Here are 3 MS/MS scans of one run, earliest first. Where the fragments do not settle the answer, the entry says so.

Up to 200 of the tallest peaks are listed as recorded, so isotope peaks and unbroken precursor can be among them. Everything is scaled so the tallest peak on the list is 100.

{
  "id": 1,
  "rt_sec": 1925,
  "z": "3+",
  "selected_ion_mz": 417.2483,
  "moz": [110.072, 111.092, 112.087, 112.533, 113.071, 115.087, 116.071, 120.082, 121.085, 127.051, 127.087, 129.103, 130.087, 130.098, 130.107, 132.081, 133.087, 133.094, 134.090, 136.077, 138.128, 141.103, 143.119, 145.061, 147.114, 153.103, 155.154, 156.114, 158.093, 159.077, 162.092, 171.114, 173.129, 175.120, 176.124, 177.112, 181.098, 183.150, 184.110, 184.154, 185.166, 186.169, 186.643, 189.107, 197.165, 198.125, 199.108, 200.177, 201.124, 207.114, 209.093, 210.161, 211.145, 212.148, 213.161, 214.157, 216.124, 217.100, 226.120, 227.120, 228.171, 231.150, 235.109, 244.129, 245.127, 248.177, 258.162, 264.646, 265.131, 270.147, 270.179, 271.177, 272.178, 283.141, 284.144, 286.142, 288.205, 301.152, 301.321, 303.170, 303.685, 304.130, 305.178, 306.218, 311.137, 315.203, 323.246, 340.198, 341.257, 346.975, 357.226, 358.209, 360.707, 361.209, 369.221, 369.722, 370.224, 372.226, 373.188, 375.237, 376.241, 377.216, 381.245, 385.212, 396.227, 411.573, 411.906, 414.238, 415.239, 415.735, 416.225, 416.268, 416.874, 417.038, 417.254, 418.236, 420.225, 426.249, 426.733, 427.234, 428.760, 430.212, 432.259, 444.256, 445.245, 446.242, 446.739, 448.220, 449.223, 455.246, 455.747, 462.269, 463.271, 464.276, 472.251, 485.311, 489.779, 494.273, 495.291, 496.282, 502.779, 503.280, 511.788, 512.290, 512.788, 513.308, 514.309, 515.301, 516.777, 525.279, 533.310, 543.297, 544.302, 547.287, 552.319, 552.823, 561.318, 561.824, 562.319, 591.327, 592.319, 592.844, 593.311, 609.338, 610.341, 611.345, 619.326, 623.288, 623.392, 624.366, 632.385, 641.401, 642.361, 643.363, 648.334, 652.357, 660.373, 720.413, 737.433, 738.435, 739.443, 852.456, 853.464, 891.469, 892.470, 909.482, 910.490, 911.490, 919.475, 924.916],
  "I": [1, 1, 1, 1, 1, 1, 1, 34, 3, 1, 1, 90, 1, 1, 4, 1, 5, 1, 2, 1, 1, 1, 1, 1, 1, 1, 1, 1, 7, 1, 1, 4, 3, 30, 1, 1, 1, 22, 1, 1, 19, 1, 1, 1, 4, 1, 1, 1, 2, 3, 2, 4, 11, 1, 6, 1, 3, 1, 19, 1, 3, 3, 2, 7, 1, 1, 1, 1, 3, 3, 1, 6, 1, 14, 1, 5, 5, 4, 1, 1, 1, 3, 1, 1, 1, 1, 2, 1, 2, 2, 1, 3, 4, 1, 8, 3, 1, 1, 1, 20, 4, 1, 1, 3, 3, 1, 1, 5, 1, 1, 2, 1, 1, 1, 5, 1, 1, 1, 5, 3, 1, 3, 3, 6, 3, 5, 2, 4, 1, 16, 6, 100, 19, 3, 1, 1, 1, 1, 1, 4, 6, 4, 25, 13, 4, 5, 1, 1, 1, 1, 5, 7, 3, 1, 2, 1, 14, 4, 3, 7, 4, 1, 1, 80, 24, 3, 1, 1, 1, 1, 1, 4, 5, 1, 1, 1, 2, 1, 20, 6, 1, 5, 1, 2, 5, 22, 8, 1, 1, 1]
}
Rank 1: KVLGDKFSSLR (99%)
Formula: C56H96N16O16
Calculated monoisotopic mass: 1248.7190 Da
Error: +3.2 ppm
Source protein: Archaemetzincin-1 (AMZ1, Q400G9)
Measured neutral mass: 1248.723 Da
Explained peaks:
- y1, 175.120
- y2, 288.205
- y3, 375.237
- y4, 462.269
- y5, 609.338
- y6, 737.433
- y6 2+, 369.221
- y7, 852.456
- y7 2+, 426.733
- y8, 909.482
- y8 2+, 455.246
- y9 2+, 511.788
- y10 2+, 561.318
- b2, 228.171
- b3, 341.257
- b5, 513.308
- b6, 641.401
- y1-NH3, 158.093
- y2-NH3, 271.177
- y3-H2O, 357.226
- y3-NH3, 358.209
- y4-H2O, 444.256
- y4-NH3, 445.245
- y5-H2O, 591.327
- y6-NH3, 720.413
- y6-NH3 2+, 360.707
- y8-H2O, 891.469
- y8-H2O 2+, 446.242
- y9-H2O 2+, 502.779
- y10-H2O 2+, 552.319
- b2-H2O, 210.161
- b2-NH3, 211.145
- b3-H2O, 323.246
- b5-H2O, 495.291
- b5-NH3, 496.282
- b6-H2O, 623.392
- a2, 200.177
- a5, 485.311
- parent-NH3 3+, 411.573
- int. LG-CO, 143.119
- int. LG, 171.114
- int. SL-CO, 173.129
- int. VL-CO, 185.166
- int. SL, 201.124
- int. FS-CO, 207.114
- int. VL, 213.161
- int. FS-H2O, 217.100
- int. FS, 235.109
- int. DK, 244.129
- int. LGD, 286.142
- int. GDK, 301.152
- int. VLGD, 385.212
- int. LGDK, 414.238
- int. GDKF, 448.220
- imm(R-NH3), 112.087
- imm(F), 120.082
- imm(F) isotope, 121.085
- y1 isotope, 176.124
- int. VL-CO isotope, 186.169
- b2-NH3 isotope, 212.148
- y2-NH3 isotope, 272.178
- y6-NH3 2+ isotope, 361.209
- y6 2+ isotope, 369.722
- y6 2+ 2nd isotope, 370.224
- y3 isotope, 376.241
- parent-NH3 3+ isotope, 411.906
- int. LGDK isotope, 415.239
- y7 2+ isotope, 427.234
- y8-H2O 2+ isotope, 446.739
- int. GDKF isotope, 449.223
- y8 2+ isotope, 455.747
- y4 isotope, 463.271
- y4 2nd isotope, 464.276
- y9-H2O 2+ isotope, 503.280
- y9 2+ isotope, 512.290
- y9 2+ 2nd isotope, 512.788
- b5 isotope, 514.309
- y10-H2O 2+ isotope, 552.823
- y10 2+ isotope, 561.824
- y5 isotope, 610.341
- y5 2nd isotope, 611.345
- y6 isotope, 738.435
- y6 2nd isotope, 739.443
- y7 isotope, 853.464
- y8 isotope, 910.490
- y8 2nd isotope, 911.490

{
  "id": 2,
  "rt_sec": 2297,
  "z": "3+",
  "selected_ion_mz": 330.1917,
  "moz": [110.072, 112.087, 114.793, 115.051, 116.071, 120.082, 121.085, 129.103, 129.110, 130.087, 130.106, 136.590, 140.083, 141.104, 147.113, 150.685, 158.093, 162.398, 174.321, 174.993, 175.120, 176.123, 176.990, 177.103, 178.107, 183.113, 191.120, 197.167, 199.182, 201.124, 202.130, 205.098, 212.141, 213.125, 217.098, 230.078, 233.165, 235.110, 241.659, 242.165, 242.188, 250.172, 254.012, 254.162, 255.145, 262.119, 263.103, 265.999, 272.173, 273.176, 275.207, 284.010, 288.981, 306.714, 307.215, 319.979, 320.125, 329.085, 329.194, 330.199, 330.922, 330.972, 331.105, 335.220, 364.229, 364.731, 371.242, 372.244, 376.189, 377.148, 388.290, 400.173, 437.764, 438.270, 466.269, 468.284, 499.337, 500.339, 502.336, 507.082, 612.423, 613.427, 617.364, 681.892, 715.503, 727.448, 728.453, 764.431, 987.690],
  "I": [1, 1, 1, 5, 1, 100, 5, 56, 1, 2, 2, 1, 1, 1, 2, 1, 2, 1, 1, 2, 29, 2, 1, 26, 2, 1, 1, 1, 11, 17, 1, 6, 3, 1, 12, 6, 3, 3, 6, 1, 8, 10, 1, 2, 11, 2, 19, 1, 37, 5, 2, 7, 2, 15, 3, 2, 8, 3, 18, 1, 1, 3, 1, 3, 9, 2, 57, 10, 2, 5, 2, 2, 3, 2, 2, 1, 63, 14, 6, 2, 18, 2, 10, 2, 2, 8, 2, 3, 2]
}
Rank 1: GGFDIKVPR (99%)
Formula: C45H73N13O12
Calculated monoisotopic mass: 987.5502 Da
Error: +3.1 ppm
Source protein: Cytoplasmic FMR1-interacting protein 2 (CYFIP2, Q96F07)
Measured neutral mass: 987.553 Da
Explained peaks:
- y1, 175.120
- y2, 272.173
- y2 2+, 136.590
- y3, 371.242
- y4, 499.337
- y4 2+, 250.172
- y5, 612.423
- y5 2+, 306.714
- y6, 727.448
- y6 2+, 364.229
- y7 2+, 437.764
- y8 2+, 466.269
- b2, 115.051
- b3, 262.119
- b4, 377.148
- y1-NH3, 158.093
- y2-H2O, 254.162
- y2-NH3, 255.145
- y4-NH3 2+, 241.659
- int. GF-CO, 177.103
- int. GF, 205.098
- int. FD-CO, 235.110
- int. IK, 242.188
- int. FD, 263.103
- int. GFD, 320.125
- int. FDI, 376.189
- imm(R-NH3), 112.087
- imm(F), 120.082
- imm(F) isotope, 121.085
- y1 isotope, 176.123
- int. GF-CO isotope, 178.107
- y2 isotope, 273.176
- y5 2+ isotope, 307.215
- y6 2+ isotope, 364.731
- y3 isotope, 372.244
- y7 2+ isotope, 438.270
- y4 isotope, 500.339
- y5 isotope, 613.427
- y6 isotope, 728.453

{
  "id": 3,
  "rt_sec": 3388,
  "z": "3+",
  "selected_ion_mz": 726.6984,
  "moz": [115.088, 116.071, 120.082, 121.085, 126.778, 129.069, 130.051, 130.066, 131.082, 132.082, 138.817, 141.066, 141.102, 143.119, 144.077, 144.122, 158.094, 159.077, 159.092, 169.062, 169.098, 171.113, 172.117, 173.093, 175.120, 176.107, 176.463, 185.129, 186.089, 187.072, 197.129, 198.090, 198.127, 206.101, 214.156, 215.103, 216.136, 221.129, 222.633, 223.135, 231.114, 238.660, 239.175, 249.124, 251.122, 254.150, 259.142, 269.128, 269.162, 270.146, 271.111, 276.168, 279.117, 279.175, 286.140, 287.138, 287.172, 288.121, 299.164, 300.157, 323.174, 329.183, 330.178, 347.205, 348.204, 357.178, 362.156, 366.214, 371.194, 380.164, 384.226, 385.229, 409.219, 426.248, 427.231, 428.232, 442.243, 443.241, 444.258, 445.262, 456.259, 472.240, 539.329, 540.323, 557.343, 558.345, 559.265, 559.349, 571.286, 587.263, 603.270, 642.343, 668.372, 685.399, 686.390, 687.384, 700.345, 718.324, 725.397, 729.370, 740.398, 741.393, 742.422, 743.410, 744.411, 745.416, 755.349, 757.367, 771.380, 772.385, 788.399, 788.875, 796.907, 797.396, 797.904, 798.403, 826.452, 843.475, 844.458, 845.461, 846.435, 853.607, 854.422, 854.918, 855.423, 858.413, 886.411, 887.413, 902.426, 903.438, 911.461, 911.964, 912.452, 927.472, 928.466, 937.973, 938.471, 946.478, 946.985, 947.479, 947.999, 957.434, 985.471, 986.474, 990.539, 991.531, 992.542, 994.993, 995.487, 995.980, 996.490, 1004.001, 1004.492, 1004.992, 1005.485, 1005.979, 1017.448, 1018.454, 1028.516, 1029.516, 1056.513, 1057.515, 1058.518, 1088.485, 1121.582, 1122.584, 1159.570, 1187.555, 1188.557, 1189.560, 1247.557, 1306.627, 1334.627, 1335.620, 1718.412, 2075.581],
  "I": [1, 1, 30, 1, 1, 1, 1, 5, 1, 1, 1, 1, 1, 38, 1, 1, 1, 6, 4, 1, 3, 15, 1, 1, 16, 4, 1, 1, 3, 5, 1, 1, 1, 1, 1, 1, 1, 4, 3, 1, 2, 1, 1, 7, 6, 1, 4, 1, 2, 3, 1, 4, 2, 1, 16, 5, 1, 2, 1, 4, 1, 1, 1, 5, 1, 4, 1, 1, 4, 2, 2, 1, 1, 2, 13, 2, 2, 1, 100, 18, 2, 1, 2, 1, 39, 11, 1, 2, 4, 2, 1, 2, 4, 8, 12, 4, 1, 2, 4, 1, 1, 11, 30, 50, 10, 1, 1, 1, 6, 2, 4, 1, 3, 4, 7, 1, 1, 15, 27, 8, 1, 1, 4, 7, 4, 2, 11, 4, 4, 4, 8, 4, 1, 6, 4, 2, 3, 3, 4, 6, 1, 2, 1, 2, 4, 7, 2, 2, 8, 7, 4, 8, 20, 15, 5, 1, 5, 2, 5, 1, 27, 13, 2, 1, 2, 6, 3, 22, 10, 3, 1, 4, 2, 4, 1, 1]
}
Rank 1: AVDALDRWEMFTGQ(deam)LPATR (80%) / AVDALDRWEMFTGQLPATR selected as M+1 (15%)
Either deamidation, or the instrument picked a heavier isotope.
Source protein: Archaemetzincin-1 (AMZ1, Q400G9)
Measured neutral mass: 2177.073 Da
Explained peaks under the best match:
- y1, 175.120
- y2, 276.168
- y3, 347.205
- y4, 444.258
- y4 2+, 222.633
- y5, 557.343
- y5 2+, 279.175
- y6, 686.390
- y7, 743.410
- y8, 844.458
- y9, 991.531
- y13 2+, 797.396
- y14 2+, 854.918
- y15 2+, 911.461
- y16 2+, 946.985
- y17 2+, 1004.492
- b2, 171.113
- b3, 286.140
- b4, 357.178
- b7, 741.393
- b7 2+, 371.194
- b8, 927.472
- b9, 1056.513
- b10, 1187.555
- b11, 1334.627
- y1-NH3, 158.094
- y2-NH3, 259.142
- y3-NH3, 330.178
- y4-H2O, 426.248
- y4-NH3, 427.231
- y5-H2O, 539.329
- y5-NH3, 540.323
- y6-H2O, 668.372
- y8-H2O, 826.452
- y13-H2O 2+, 788.399
- y13-NH3 2+, 788.875
- y16-H2O 2+, 937.973
- y16-NH3 2+, 938.471
- y17-H2O 2+, 995.487
- a2, 143.119
- a4, 329.183
- a9, 1028.516
- a10, 1159.570
- a11, 1306.627
- int. TG-CO, 131.082
- int. TG-H2O, 141.066
- int. PA-CO, 141.102
- int. TG, 159.077
- int. PA, 169.098
- int. AT, 173.093
- int. AL, 185.129
- int. DA, 187.072
- int. VD, 215.103
- int. FT-CO, 221.129
- int. FT-H2O, 231.114
- int. FT, 249.124
- int. MF-CO, 251.122
- int. PAT, 270.146
- int. MF, 279.117
- int. TGQ(deam), 288.121
- int. DAL, 300.157
- int. MFT-H2O, 362.156
- int. MFT, 380.164
- int. ALDR, 456.259
- int. DRWE, 587.263
- int. RWEM, 603.270
- imm(F), 120.082
- imm(W), 159.092
- imm(F) isotope, 121.085
- a2 isotope, 144.122
- b2 isotope, 172.117
- y4 2+ isotope, 223.135
- y4-NH3 isotope, 428.232
- y4 isotope, 445.262
- y5 isotope, 558.345
- y5 2nd isotope, 559.349
- y7 isotope, 744.411
- y7 2nd isotope, 745.416
- y13 2+ isotope, 797.904
- y13 2+ 2nd isotope, 798.403
- y8 isotope, 845.461
- y14 2+ isotope, 855.423
- y15 2+ isotope, 911.964
- y16 2+ isotope, 947.479
- y9 isotope, 992.542
- y17-H2O 2+ isotope, 995.980
- y17-H2O 2+ 2nd isotope, 996.490
- y17 2+ isotope, 1004.992
- y17 2+ 2nd isotope, 1005.485
- y17 2+ 3rd isotope, 1005.979
- a9 isotope, 1029.516
- b9 isotope, 1057.515
- b9 2nd isotope, 1058.518
- b10 isotope, 1188.557
- b10 2nd isotope, 1189.560

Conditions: Sample organism: Homo sapiens. Proteins were digested with trypsin. Ions fragmented via HCD.